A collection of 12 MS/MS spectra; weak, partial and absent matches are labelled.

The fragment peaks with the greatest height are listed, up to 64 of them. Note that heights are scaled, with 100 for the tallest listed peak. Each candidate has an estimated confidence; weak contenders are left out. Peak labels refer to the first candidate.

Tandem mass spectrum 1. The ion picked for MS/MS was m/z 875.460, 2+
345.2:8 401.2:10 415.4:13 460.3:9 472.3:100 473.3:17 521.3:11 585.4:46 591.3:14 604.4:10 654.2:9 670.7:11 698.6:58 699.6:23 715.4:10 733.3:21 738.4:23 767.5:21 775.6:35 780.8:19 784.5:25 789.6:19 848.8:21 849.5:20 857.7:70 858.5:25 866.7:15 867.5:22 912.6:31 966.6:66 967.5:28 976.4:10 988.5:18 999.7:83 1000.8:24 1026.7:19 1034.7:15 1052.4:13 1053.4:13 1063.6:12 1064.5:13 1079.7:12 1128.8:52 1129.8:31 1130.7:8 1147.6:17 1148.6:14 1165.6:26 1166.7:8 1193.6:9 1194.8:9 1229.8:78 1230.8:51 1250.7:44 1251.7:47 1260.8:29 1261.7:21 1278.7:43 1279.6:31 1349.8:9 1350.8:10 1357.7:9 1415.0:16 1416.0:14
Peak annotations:
415.4 → y3
472.3 → y4
473.3 → y4 13C
521.3 → b5
585.4 → y5
604.4 → b6-H2O
698.6 → y6
699.6 → y6 13C
733.3 → b7-H2O
789.6 → y14++
866.7 → prec-H2O++
912.6 → y8
999.7 → y9
1000.8 → y9 13C
1052.4 → b10
1128.8 → y10
1129.8 → y10 13C
1147.6 → b11-H2O
1148.6 → b11-H2O 13C
1165.6 → b11
1166.7 → b11 13C
1229.8 → y11
1230.8 → y11 13C
1278.7 → b12
1279.6 → b12 13C
1357.7 → y12
1415.0 → y13
1416.0 → y13 13C
Assignment: DGYGQTESTLLIGFLK[+8.0142]
Posterior probability: 99%

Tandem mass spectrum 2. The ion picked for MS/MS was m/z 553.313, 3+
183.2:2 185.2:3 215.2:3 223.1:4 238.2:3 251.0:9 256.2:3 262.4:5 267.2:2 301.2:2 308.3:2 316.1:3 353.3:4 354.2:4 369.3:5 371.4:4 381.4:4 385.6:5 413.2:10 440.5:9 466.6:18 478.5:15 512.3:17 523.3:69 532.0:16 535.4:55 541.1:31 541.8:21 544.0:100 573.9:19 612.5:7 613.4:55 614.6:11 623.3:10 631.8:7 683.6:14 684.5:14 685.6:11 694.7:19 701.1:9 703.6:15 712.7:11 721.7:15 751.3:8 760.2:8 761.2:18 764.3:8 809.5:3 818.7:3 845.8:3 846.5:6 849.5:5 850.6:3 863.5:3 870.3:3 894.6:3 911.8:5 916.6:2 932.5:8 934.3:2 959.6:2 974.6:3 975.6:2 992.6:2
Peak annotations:
185.2 → y1
238.2 → a2
381.4 → b7++
413.2 → y3
440.5 → y8-H2O++
466.6 → b9++
478.5 → b4
512.3 → y4
523.3 → b10++
573.9 → b11++
613.4 → y5
614.6 → y5 13C
623.3 → b12++
818.7 → b8
932.5 → b9
Assignment: VR[+10.0083]LVPGEGNITVNNR[+10.0083]
Posterior probability: 99%

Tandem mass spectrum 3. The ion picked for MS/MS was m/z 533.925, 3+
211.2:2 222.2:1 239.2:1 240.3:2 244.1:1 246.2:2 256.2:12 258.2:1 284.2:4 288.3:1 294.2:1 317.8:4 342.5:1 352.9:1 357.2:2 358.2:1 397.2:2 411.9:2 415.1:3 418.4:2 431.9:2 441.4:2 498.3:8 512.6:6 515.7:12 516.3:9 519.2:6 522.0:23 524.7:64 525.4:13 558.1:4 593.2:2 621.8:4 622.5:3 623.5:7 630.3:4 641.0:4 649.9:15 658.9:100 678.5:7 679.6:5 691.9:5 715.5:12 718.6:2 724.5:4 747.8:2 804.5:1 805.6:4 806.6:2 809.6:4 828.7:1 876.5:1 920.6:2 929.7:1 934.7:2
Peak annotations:
256.2 → a2
284.2 → b2
522.0 → y9++
623.5 → y5
630.3 → y11++
649.9 → y12-H2O++
658.9 → y12++
715.5 → y13++
724.5 → y6
Assignment: [+57.0215]-LIGGC[+57.0215]C[+57.0215]GTTPEHIK
Posterior probability: 85%
Alternative assignments: something else (confidence 15%)

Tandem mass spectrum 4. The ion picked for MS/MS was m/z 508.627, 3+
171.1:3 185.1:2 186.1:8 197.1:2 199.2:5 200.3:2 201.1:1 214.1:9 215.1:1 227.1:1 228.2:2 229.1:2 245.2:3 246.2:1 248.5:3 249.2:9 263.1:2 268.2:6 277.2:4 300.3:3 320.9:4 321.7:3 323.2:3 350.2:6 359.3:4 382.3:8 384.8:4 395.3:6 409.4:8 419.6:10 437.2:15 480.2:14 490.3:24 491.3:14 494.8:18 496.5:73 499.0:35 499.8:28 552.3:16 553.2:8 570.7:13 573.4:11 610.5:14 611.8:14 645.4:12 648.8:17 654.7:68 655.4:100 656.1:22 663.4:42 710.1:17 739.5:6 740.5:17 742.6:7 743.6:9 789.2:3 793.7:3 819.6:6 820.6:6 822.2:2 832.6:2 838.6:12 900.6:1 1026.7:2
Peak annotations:
171.1 → a2
199.2 → b2
300.3 → a3
409.4 → b4-H2O
573.4 → y5
654.7 → y13-H2O++
663.4 → y13++
743.6 → y7
838.6 → b9
1026.7 → y10
Assignment: VVEVAPSVGLSSTLR[+10.0083]
Posterior probability: 95%

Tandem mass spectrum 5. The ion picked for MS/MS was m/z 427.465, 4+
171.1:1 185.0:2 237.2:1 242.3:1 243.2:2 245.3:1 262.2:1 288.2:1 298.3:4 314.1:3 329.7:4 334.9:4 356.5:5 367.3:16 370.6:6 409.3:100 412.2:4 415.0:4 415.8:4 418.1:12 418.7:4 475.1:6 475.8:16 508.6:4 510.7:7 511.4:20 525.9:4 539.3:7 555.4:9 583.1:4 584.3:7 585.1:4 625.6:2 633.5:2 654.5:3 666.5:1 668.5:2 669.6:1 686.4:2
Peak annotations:
409.3 → y7-H2O++
418.1 → y7++
475.8 → y8++
511.4 → y9++
539.3 → b4
Assignment: R[+10.0083]EENFADEVK[+8.0142]GQMK[+8.0142]
Posterior probability: 45%
Alternative assignments: something else (confidence 55%)

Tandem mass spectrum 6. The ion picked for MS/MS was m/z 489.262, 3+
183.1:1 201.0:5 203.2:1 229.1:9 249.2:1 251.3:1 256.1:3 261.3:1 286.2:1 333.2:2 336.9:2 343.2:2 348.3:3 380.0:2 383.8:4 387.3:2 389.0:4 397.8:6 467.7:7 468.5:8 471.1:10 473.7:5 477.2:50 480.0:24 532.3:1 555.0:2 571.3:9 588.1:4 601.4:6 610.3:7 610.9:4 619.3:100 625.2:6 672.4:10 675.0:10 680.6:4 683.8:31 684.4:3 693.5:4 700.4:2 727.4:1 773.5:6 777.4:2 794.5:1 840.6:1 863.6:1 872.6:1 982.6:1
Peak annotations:
229.1 → b2
256.1 → y2
343.2 → b3
387.3 → y7++
397.8 → b7++
571.3 → y5
619.3 → y11++
672.4 → y6
675.0 → y12-H2O++
683.8 → y12++
693.5 → b6
773.5 → y7
Assignment: VENDK[+8.0142]VTTSVETK[+8.0142]
Posterior probability: 99%

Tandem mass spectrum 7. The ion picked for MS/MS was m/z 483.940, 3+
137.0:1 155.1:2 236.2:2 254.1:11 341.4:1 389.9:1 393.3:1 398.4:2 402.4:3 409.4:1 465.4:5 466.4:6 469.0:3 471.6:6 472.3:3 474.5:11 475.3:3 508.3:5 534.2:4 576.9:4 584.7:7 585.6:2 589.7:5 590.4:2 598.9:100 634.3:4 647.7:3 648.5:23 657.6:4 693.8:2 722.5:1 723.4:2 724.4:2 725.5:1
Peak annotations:
236.2 → y2-H2O
254.1 → y2
402.4 → b6++
466.4 → y4-H2O
474.5 → b7-H2O++
508.3 → b4
598.9 → b9++
648.5 → b10++
Assignment: R[+10.0083]LIDR[+10.0083]EYTEVK[+8.0142]
Posterior probability: 99%

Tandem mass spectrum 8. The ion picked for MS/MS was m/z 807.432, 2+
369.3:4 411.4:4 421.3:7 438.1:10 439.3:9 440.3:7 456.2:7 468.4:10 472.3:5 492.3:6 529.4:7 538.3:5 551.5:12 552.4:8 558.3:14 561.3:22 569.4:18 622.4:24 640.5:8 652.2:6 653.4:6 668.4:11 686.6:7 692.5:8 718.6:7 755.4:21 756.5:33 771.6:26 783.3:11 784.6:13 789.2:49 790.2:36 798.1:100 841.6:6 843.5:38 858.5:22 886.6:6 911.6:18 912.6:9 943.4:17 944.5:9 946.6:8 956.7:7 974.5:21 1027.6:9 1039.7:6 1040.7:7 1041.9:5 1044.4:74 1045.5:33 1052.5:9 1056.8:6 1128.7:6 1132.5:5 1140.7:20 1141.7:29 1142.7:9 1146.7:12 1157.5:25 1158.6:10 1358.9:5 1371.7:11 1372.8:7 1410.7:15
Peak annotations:
369.3 → b3
468.4 → b4
551.5 → b5-H2O
558.3 → y6
569.4 → b5
622.4 → b6-H2O
640.5 → b6
756.5 → y8
771.6 → b7
798.1 → prec-H2O++
843.5 → y9
858.5 → b8
974.5 → y10
1027.6 → y11-H2O
1045.5 → y11
1056.8 → b10
1146.7 → y12
1410.7 → b14
Assignment: [+57.0215]-VVLVTAMSPTPAGEGK
Posterior probability: 70%
Alternative assignments: something else (confidence 30%)

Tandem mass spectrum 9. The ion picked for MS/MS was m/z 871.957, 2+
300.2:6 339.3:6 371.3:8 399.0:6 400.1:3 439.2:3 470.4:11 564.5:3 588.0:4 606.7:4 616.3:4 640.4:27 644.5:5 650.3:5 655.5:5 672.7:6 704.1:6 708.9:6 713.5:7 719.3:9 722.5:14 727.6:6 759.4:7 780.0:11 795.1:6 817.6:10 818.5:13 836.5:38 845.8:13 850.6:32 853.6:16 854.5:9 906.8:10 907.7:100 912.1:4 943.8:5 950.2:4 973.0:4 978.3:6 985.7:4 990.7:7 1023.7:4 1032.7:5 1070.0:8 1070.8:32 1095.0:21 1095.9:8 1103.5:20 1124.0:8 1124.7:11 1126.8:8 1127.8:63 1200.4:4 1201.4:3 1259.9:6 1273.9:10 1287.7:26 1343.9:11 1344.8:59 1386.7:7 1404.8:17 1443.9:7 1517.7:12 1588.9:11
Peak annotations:
300.2 → b3
339.3 → y3
371.3 → a4
470.4 → y4
564.5 → y11++
616.3 → b6
640.4 → y6
644.5 → y12++
655.5 → b7-H2O
722.5 → y14++
780.0 → y15++
818.5 → b8-H2O
836.5 → b8
850.6 → y8
907.7 → y9
990.7 → b10
1070.8 → y10
1103.5 → b11
1127.8 → y11
1273.9 → b13
1287.7 → y12
1344.8 → y13
1404.8 → b14
1443.9 → y14
1517.7 → b15
1588.9 → b16
Assignment: IADVGC[+57.0215]GYGPIGLMIAK[+8.0142]
Posterior probability: 99%

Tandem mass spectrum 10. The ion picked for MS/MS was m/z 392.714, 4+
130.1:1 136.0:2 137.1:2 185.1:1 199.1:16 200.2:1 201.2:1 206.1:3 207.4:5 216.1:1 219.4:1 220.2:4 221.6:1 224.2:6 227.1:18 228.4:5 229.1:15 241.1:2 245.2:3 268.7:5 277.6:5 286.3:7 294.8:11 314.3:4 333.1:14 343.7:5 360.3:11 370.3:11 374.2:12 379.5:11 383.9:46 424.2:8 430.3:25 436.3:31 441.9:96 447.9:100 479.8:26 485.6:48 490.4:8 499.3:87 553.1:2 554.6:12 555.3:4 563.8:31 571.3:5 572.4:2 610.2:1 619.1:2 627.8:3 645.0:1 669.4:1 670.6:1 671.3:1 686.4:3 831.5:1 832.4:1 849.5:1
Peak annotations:
199.1 → a2
227.1 → b2
229.1 → y3++
294.8 → y6+++
314.3 → b3
343.7 → b6++
360.3 → y5++
424.2 → b4-H2O
441.9 → y6++
447.9 → y10+++
479.8 → y11-H2O+++
485.6 → y11+++
563.8 → y8++
571.3 → b5
627.8 → y9++
686.4 → b6
Assignment: ILSQEDYFDK[+8.0142]K[+8.0142]R[+10.0083]
Posterior probability: 99%

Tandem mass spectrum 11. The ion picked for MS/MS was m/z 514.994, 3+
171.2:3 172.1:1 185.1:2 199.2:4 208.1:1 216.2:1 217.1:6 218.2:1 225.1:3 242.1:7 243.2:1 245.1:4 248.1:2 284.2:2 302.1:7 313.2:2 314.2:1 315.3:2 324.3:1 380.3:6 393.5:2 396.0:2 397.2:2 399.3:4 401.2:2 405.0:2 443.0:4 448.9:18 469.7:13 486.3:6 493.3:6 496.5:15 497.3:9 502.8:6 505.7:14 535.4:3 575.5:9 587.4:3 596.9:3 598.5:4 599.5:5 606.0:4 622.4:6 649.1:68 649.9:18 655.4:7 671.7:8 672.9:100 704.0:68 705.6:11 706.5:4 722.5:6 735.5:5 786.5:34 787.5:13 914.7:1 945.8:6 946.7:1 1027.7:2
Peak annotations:
217.1 → b2-NH3
380.3 → y4
469.7 → y13+++
493.3 → y5
596.9 → y11-H2O++
598.5 → b5
606.0 → y11++
622.4 → y6
655.4 → y12++
704.0 → y13++
735.5 → y7
945.8 → y9
946.7 → y9 13C
Assignment: K[+8.0142]PVEK[+8.0142]PLLEIPAGK[+8.0142]
Posterior probability: 99%

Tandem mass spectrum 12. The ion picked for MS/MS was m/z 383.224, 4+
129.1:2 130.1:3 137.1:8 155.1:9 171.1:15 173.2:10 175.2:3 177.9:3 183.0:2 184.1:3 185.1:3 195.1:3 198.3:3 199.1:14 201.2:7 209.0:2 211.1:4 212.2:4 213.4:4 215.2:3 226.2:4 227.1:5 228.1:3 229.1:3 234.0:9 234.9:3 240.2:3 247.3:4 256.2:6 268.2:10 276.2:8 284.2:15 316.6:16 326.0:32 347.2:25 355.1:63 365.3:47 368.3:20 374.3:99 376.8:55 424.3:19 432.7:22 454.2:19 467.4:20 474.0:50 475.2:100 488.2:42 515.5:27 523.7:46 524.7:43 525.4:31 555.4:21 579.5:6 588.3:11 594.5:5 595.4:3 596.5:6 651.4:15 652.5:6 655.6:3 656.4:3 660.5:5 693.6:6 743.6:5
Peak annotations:
137.1 → y1-H2O
155.1 → y1
234.0 → b2-H2O
256.2 → y2
326.0 → b8+++
355.1 → y3
424.3 → b7++
488.2 → b8++
523.7 → b9++
555.4 → y5
588.3 → b10++
Assignment: K[+8.0142]DK[+8.0142]VNFVQAEVTK[+8.0142]
Posterior probability: 99%

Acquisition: Origin (species): Staphylococcus aureus subsp. aureus str. Newman. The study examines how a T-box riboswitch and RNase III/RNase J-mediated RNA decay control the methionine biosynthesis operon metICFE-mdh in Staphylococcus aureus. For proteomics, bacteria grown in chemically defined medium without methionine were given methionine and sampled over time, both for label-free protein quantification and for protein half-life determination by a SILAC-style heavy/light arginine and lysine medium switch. Digestion enzyme: trypsin. The fragment scans are low resolution (about ±0.5 m/z).